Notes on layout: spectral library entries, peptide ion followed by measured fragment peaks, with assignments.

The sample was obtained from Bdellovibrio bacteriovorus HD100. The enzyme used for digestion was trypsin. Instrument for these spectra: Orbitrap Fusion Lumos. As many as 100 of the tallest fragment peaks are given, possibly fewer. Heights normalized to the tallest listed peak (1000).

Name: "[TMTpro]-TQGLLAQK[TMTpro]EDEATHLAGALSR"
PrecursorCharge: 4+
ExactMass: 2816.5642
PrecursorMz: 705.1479
mass: [110.0710, 200.1030, 211.1184, 223.1547, 226.8244, 230.1694, 233.1804, 239.1134, 245.1239, 251.1496, 296.1744, 305.2133, 313.1850, 338.7188, 352.1971, 352.7161, 358.2078, 375.2339, 387.1647, 388.2873, 406.2624, 409.2581, 412.7397, 444.7764, 446.2706, 451.3195, 463.2625, 498.7816, 503.2932, 534.3179, 550.3888, 554.2969, 563.2985, 574.3293, 591.3411, 646.4110, 667.6939, 676.4319, 677.3733, 687.4135, 690.4012, 695.7236, 700.8948, 711.0586, 724.9564, 766.4612, 817.5090, 824.4721, 846.9910, 886.4824, 911.5118, 925.5176, 947.0299, 988.5491, 996.5577, 997.5548, 1001.0349, 1005.5119, 1016.6062, 1048.5659, 1057.5778, 1106.5762, 1107.5807, 1114.6217, 1125.5992, 1142.6260, 1159.5836, 1178.6149, 1240.6261, 1249.6511, 1253.6643, 1351.6671, 1369.6621, 1533.8585, 1534.8512, 1537.8560, 1643.8479, 1771.9047, 1792.9661, 1839.9603, 1842.9475, 1843.9459, 1845.9227]
relInt: [312, 29, 21, 46, 168, 58, 23, 30, 35, 47, 58, 89, 36, 27, 20, 114, 23, 45, 22, 110, 79, 125, 218, 50, 45, 77, 67, 48, 417, 58, 40, 46, 57, 1000, 464, 48, 31, 78, 84, 662, 37, 49, 119, 97, 113, 112, 230, 271, 195, 144, 167, 133, 210, 219, 114, 287, 162, 48, 65, 22, 87, 17, 35, 20, 81, 37, 17, 22, 88, 82, 58, 13, 76, 11, 15, 18, 13, 18, 10, 15, 14, 20, 12]
ion: ["H immonium", "AQ internal", "TH-CO internal", "HL-CO internal", null, null, null, "TH internal", "y2-NH3+", "HL internal", null, "cleaved tag", "LAQ internal", null, "THL internal", null, "y3-NH3+", "y3+", null, null, "b1+", null, "y8++", null, "y4+", null, "y9++", "y10++", "y5+", "b2+", null, "y11-H2O++", "y11++", "y6+", "b3+", null, "y16+++", null, "K[TMTpro]ED internal", "y7+", null, null, "parent-NH3++++", "b14+++", "b8++", null, "b5+", "y8+", "b10++", null, "b11++", "y9+", "b12++", "b13-H2O++", "y10+", "b13++", "y16++", null, "b7+", "y17-H2O++", "y17++", null, "y11-H2O+", null, "y11+", "y19++", null, null, "y12+", null, null, "y13-H2O+", "y13+", null, null, null, null, null, null, null, null, null, null]
Match confidence: firm, 99%

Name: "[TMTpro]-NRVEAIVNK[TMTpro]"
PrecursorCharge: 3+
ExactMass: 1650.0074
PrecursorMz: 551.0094
mass: [221.0842, 226.8243, 230.1700, 232.1770, 239.0942, 288.1827, 290.1844, 295.2001, 305.2148, 329.2026, 375.2526, 376.2518, 376.5956, 388.2398, 388.2877, 393.7243, 402.2382, 407.2355, 409.2448, 423.7589, 429.2433, 437.7569, 451.3200, 480.3023, 494.2990, 529.8344, 543.8348, 545.3343, 558.3310, 565.3622, 600.8531, 609.8583, 643.3301, 657.3984, 664.4315, 673.9034, 711.4296, 745.4430, 746.9460, 747.9506, 748.4506, 786.4422, 800.4576, 803.4689, 848.5536, 857.4777, 874.5068, 939.5098, 941.5333, 943.5229, 945.5377, 959.5972, 970.5651, 987.5900, 1043.5659, 1058.6608, 1061.5828, 1069.6188, 1076.6616, 1086.6598, 1200.6963, 1218.7173, 1258.7039, 1260.7129, 1264.7322, 1267.7269, 1328.7410, 1330.7369, 1332.7430, 1334.7670, 1336.7673, 1338.7727, 1340.7747, 1342.7827]
relInt: [36, 509, 139, 38, 58, 64, 46, 43, 157, 47, 35, 49, 34, 87, 107, 114, 234, 46, 40, 80, 61, 118, 244, 274, 202, 91, 150, 80, 114, 467, 199, 220, 37, 144, 241, 202, 244, 789, 864, 886, 1000, 167, 37, 151, 129, 254, 96, 164, 76, 186, 315, 113, 102, 220, 47, 108, 48, 37, 57, 157, 196, 156, 36, 41, 53, 54, 345, 118, 270, 233, 218, 255, 304, 154]
ion: [null, null, null, null, null, "b2++", null, null, "cleaved tag", "b3-NH3++", null, null, null, null, null, "b4-NH3++", "b4++", null, null, null, "b5-NH3++", "b5++", "y1+", null, "b6++", "y7-H2O++", "b7++", "parent-NH3+++", "b2-NH3+", "y2+", "b8++", null, null, "b3-NH3+", "y3+", null, null, null, null, null, null, "b4-NH3+", null, "b4+", "y5+", "b5-NH3+", "b5+", null, null, null, null, "a6+", "b6-NH3+", "b6+", null, "y7-H2O+", null, null, "y7+", "b7+", "b8+", null, null, null, null, null, null, null, null, null, null, null, null, null]
Match confidence: firm, 99%